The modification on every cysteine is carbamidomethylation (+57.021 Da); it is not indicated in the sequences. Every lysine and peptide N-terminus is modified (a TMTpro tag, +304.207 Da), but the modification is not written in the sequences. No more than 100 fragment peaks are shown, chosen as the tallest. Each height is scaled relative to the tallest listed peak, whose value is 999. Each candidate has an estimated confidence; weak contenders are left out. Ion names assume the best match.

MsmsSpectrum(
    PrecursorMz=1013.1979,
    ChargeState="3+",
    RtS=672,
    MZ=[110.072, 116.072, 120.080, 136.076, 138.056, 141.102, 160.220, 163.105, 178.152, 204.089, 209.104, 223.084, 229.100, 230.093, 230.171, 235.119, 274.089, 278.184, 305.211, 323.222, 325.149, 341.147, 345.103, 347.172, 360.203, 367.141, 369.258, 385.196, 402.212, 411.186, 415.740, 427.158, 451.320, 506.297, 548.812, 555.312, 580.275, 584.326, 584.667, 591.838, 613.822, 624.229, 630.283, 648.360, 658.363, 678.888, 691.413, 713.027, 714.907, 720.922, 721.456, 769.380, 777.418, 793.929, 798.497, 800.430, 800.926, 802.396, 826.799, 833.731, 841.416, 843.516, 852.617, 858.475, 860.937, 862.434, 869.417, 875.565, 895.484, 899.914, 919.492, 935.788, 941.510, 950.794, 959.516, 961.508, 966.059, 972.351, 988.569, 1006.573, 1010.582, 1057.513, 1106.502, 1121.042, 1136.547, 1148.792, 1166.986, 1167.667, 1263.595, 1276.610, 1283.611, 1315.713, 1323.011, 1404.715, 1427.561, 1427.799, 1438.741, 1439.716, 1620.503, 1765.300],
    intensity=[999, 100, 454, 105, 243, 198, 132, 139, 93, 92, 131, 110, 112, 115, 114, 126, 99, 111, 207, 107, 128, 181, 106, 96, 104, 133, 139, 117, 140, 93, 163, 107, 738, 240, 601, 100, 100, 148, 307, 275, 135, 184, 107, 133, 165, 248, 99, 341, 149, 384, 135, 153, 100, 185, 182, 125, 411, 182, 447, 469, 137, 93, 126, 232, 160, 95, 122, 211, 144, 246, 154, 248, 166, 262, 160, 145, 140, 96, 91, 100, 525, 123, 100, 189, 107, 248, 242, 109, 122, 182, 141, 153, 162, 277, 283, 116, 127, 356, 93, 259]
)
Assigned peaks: 451.320 is y1; 548.812 is b4²⁺; 1010.582 is y6; 120.080 is immonium F; 305.211 is whole tag; 798.497 is y4; 584.326 is b5²⁺; 369.258 is b1²⁺; 613.822 is y8²⁺; 1438.741 is y10; 800.430 is b9²⁺; 1427.799 is b7; 1167.667 is b5; 862.434 is y13²⁺
Best candidate: KDEDAFLGDPDTDPDSFLK (prob. 99%)
PTMs: only the fixed ones; Molecular formula: C117[13C]21H212N24[15N]6O45; Matched intensity: 19%; Bond coverage: 10 of 18; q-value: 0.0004; Taxon: Homo sapiens; Residues whose order the peaks leave open: D2-D4, G8-D9, P10-D11, T12-D13, P14-D15, S16-L18

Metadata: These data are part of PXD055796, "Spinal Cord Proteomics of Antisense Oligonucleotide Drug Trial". Sample origin: Homo sapiens. Conditions of this sample: run type: fraction series; material: spinal cord tissue; extract: high-pH reversed-phase peptide fraction; fraction: 58. Protein digestion was performed with trypsin. Instrument = Orbitrap Astral; fragmentation = HCD.